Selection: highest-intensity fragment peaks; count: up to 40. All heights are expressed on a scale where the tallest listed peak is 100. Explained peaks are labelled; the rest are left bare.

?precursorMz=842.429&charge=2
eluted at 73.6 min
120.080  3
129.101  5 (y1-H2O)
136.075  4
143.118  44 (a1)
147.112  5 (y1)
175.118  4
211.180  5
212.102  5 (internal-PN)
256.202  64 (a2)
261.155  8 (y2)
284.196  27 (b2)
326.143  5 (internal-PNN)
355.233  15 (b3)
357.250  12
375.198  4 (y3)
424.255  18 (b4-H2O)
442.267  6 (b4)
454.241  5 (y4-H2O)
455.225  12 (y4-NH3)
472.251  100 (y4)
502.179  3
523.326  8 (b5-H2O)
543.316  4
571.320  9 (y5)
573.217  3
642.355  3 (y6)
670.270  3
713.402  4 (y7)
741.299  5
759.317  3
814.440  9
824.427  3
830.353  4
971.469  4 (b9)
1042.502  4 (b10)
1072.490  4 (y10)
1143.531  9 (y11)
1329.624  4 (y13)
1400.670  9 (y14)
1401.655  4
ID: (cam)-LIASVADDEAAVPNNK (moderate)

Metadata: The analysed material came from Mus musculus. Proteins were cut into peptides with trypsin. Note that the data were acquired on Q Exactive Plus with HCD fragmentation.